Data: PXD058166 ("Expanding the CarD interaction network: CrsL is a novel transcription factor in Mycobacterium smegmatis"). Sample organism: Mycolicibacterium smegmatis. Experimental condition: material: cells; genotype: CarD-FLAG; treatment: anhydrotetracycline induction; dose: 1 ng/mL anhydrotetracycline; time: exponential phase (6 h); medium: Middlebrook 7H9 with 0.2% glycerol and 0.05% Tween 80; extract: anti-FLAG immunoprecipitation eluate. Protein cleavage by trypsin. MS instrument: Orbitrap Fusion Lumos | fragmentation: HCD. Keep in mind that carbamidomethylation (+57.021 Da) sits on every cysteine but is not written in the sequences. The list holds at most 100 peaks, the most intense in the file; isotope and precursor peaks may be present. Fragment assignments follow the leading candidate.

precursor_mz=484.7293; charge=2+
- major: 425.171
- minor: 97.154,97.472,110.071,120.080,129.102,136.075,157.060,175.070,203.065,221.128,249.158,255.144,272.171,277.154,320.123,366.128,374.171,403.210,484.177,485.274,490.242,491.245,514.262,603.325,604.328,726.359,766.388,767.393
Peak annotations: 272.171 y2 +PR; 403.210 y3 +M; 490.242 y4 +S; 603.325 y5 +L; 766.388 y6 +Y; 203.065 b2 +SD; 366.128 b3 +Y; 255.144 y2-NH3; 175.070 a2; 136.075 immonium Y; 491.245 y4 iso1; 604.328 y5 iso1; 767.393 y6 iso1
Peptide: SDYLSMPR
Estimated probability: 99%
Mods: none
Formula: C41H65N11O14S
Calculated mass: 967.4433 Da
Precursor mass error: +0.8 ppm
Matched intensity: 31%
Cleavages seen: 5 of 7
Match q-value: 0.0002
Measured neutral mass: 967.444 Da
Order taken from the database: S1-D2, P7-R8